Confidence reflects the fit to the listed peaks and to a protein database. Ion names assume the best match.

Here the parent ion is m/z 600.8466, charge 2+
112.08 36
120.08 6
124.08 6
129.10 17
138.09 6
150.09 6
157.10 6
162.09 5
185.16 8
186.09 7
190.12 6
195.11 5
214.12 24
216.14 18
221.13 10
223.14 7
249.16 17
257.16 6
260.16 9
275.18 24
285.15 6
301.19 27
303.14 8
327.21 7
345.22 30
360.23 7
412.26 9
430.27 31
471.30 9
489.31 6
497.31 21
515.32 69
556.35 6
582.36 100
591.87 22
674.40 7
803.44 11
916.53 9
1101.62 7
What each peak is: y6 at 674.40 | y8 +LE at 916.53 | y11 +GGA at 1101.62 | b2 +VG at 157.10 | b3 +G at 214.12 | b4 +A at 285.15 | a2 at 129.10 | a4 at 257.16
Call: VGGALEDSLLVK [strong]
Modified residues: none
Precursor error: +2.1 ppm
Cleavages seen: 5 of 11
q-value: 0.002
Precursor neutral mass: 1199.679 Da
Order taken from the database: L5-E6, D7-K12

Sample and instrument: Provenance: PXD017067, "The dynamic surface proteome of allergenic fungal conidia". The study profiles surface-exposed and secreted proteins of allergenic fungal conidia by trypsin shaving, comparing the Aspergillus fumigatus surface proteome across growth temperatures and germination stages, and extends the comparison to Alternaria alternata, Penicillium rubens and Cladosporium herbarum. Live conidia washed in ammonium bicarbonate, shaved with trypsin for 5 min, filtered and dried; secreted proteins purified by C4 SPE and digested. Nano-RSLC C18 reversed-phase, Q Exactive Plus/HF, positive mode, Top10 DDA with HCD. The peptides come from proteins digested with trypsin.